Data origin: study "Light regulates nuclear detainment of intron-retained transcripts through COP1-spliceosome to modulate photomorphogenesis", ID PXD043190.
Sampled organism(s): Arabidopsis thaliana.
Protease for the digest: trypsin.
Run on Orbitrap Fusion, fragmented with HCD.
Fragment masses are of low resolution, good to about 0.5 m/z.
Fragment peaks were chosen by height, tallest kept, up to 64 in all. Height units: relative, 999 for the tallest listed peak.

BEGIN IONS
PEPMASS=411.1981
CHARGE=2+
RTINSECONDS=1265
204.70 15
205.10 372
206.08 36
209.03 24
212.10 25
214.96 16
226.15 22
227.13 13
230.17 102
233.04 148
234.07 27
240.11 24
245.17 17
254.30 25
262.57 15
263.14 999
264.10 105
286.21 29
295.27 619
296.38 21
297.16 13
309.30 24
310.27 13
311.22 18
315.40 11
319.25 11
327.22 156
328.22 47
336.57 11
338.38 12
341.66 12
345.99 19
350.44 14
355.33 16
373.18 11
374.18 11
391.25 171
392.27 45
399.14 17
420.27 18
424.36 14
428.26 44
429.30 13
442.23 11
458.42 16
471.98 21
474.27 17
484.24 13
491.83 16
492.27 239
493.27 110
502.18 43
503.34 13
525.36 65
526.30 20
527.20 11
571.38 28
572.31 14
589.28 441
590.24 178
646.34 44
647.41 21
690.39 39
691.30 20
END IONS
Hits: {"MTPTKPM(ox)": "confident, 99%"}
Modifications: oxidation on M7
Molecular formula: C34H60N8O11S2
Intensity explained: 69%
Cleavages seen: 5 of 6
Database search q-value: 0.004
Observed mass: 820.382 Da
Peptide ends: one end was not made by the enzyme
Order not shown by the fragments: P6-M7
Fragment matches: y2 +PM(ox) at 263.14, y3 +K at 391.25, y4 +T at 492.27, y5 +P at 589.28, y5^2+ at 295.27, y6 +T at 690.39, b2 +MT at 233.04, y5-H2O at 571.38, a2 at 205.10, y3 isotope at 392.27, y5 isotope at 590.24, y6 isotope at 691.30